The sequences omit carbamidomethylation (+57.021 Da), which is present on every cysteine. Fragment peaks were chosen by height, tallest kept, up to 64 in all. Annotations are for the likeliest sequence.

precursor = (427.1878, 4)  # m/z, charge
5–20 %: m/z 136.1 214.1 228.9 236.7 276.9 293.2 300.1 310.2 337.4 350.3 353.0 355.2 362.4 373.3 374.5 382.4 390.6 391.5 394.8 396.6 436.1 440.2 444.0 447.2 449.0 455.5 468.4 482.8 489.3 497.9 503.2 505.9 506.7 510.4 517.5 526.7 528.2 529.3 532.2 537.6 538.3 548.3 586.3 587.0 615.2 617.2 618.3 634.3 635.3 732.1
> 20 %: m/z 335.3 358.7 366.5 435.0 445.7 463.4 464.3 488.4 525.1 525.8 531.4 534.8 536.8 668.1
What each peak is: 335.3 y2; 236.7 y3^2; 435.0 y6^2; 463.4 y7^2; 536.8 y8^2; 668.1 y10^2; 445.7 y10^3; 732.1 y11^2; 531.4 y12^3; 634.3 b5; 355.2 b3-17; 617.2 b5-17; 488.4 b8^2 or y11^3
Ranking:
1. NEKFDFGHW[Oxidation]GHCR 65%
2. NEKFDFGHWGH[Oxidation]CR 5%
Localization is not certain.
Observed mass: 1704.722 Da

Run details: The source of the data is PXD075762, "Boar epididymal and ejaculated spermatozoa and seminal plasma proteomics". Source organism: Sus scrofa domesticus. Experimental condition: strain: Pietrain; material: ejaculated spermatozoa; health: mature fertile; fraction: gel band 19; extract: SDS extraction, SDS-PAGE in-gel tryptic digest. Proteolysis was carried out with trypsin. Mass spectrometer: LTQ Orbitrap Velos. Fragmentation method: CID. Fragment tolerance: 0.5 m/z.